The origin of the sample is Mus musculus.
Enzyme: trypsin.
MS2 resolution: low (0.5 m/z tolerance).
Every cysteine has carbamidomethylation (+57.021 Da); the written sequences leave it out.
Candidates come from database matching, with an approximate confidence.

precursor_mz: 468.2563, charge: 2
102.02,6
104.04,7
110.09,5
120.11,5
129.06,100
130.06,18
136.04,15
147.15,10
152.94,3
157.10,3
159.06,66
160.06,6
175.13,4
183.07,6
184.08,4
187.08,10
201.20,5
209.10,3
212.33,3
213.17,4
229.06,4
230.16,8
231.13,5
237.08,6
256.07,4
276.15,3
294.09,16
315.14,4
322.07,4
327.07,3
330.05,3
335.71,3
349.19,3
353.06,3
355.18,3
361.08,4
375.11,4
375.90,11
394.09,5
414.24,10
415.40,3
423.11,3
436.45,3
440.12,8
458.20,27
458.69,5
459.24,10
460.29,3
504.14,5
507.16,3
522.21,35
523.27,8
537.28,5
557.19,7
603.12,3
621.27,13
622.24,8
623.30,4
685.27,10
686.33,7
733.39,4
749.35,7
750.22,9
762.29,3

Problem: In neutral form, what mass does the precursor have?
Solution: The neutral mass is 934.498 Da, from (m/z − 1.00728) × 2.

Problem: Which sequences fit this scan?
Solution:
1. SVKVPMM(+15.99)K (98%)

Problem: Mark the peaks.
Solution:
imm. M	104.04
y1-H2O	129.06
y1	147.15
a2	159.06
b2	187.08
y2-H2O	276.15
y2	294.09
b3	315.14
b4	414.24
b4 iso1	415.40
y4	522.21
y4 iso1	523.27
y5	621.27
y6	749.35

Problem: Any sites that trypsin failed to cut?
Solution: Missed cleavage count: 1; located after K3.